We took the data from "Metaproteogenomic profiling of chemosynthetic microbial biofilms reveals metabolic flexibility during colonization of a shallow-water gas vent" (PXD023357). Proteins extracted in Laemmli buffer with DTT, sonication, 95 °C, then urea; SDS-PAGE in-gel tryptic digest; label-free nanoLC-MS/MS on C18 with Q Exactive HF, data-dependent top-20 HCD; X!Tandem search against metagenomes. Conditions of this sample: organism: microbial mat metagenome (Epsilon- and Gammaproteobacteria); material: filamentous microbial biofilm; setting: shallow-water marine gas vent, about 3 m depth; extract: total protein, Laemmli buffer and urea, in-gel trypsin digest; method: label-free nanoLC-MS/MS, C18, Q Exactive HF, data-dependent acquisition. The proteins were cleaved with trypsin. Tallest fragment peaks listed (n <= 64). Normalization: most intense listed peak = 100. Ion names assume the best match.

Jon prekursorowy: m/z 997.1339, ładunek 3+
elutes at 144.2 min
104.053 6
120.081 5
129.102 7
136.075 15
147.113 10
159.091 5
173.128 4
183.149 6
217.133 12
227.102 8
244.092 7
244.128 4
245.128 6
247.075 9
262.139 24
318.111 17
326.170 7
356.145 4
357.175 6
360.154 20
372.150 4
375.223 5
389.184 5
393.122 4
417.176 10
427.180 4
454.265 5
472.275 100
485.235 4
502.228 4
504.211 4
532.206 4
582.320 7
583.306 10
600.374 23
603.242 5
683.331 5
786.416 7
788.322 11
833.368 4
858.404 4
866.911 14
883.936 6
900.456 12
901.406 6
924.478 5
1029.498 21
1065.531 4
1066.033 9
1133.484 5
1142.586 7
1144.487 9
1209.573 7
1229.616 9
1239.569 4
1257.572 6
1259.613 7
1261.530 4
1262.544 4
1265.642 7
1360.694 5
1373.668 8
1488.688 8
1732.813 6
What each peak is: 147.113 is y1 +K | 262.139 is y2 +N(deam) | 375.223 is y3 +I | 472.275 is y4 +P | 786.416 is y6 +WQ | 900.456 is y7 +N | 1029.498 is y8 +E | 1142.586 is y9 +I | 1229.616 is y10 +S | 1373.668 is y12 +GS | 1488.688 is y13 +D | 1732.813 is y15 +PF | 866.911 is y15++ | 247.075 is b2 +MD | 318.111 is b3 +A | 417.176 is b4 +V | 532.206 is b5 +D | 603.242 is b6 +A | 788.322 is b8 +GQ | 901.406 is b9 +I | 1144.487 is b12 +EGG | 1257.572 is b13 +L | 129.102 is y1-H2O | 244.128 is y2-H2O | 454.265 is y4-H2O | 583.306 is y5-NH3 | 858.404 is y15-NH3++ | 1239.569 is b13-H2O | 389.184 is a4 | 504.211 is a5 | 217.133 is int PF-CO | 244.092 is int EN | 245.128 is int PF | 326.170 is int PIN(deam) | 357.175 is int IEN | 360.154 is int PFD | 372.150 is int DAGQ | 104.053 is M immonium | 120.081 is F immonium | 159.091 is W immonium
Top hit: MDAVDAGQIEGGLPFDGSSIENWQPIN(deam)K
Est. probability: 0.99
Calculated mass: 2988.3811 Da
Bond coverage: 20 of 27
Neutral mass: 2988.380 Da
Residues the ladder does not order: M1-D2, G7-Q8, E10-G12, P14-F15, G17-S18, W23-Q24